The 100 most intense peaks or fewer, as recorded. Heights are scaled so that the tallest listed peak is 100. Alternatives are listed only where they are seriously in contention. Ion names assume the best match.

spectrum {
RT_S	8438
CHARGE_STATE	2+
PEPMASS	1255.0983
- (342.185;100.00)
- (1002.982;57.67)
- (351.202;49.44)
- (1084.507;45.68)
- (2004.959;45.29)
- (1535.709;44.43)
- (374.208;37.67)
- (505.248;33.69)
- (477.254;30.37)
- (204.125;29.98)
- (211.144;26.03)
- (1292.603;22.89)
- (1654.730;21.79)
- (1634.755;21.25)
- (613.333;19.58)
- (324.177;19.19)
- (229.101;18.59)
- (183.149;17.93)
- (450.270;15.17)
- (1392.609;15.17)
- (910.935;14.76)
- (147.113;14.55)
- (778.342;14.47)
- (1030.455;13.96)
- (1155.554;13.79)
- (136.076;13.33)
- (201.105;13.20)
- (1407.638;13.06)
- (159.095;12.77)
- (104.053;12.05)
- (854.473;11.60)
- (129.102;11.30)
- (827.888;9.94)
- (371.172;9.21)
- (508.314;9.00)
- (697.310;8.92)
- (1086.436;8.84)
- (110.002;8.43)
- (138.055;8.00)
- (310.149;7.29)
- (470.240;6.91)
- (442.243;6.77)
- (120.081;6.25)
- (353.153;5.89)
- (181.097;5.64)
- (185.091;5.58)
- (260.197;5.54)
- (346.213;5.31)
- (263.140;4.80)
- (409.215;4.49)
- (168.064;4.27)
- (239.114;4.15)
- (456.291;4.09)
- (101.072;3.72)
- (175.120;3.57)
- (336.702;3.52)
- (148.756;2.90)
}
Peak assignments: 101.072 imm. Q | 104.053 imm. M | 120.081 imm. F | 129.102 y1-H2O | 136.076 imm. Y | 147.113 y1 | 159.095 imm. W | 183.149 int(PI-CO) | 185.091 int(PS) | 201.105 a2 | 211.144 int(PI) | 229.101 b2 | 263.140 int(YV) | 324.177 b3-H2O | 342.185 b3 | 351.202 y3 | 371.172 int(PSW) | 374.208 int(PIY) | 450.270 y4 | 470.240 int(PSWV) | 477.254 a4 | 505.248 b4 | 613.333 y5 | 854.473 y7 | 910.935 y16 2+ | 1002.982 y18 2+ | 1030.455 b18 2+ | 1084.507 y19 2+ | 1155.554 y10 | 1407.638 y12 | 1535.709 y14 | 1634.755 y15 | 2004.959 y18
Best hit: MPIYPSWVGADHADDLQYVFGK (confidence 99%)
Mods: none
Formula: C117H165N27O33S
Mass error: +1.5 ppm
Backbone bonds with an ion: 13 of 21
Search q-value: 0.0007
Protein match: Carboxylic ester hydrolase (CEL, A0A8V1ALS7)
Observed mass: 2508.182 Da
Residues whose order the peaks leave open: M1-P2, P5-S6, G9-A10, D11-H12, A13-D15, L16-Q17, F20-G21

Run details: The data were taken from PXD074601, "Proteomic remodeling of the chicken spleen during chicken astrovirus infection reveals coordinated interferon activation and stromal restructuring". Organism(s): Gallus gallus. Experimental condition: strain: specific-pathogen-free White Leghorn; material: spleen; time: 4 days post-infection. Enzymatic digestion was performed using trypsin. These spectra were measured on Q Exactive.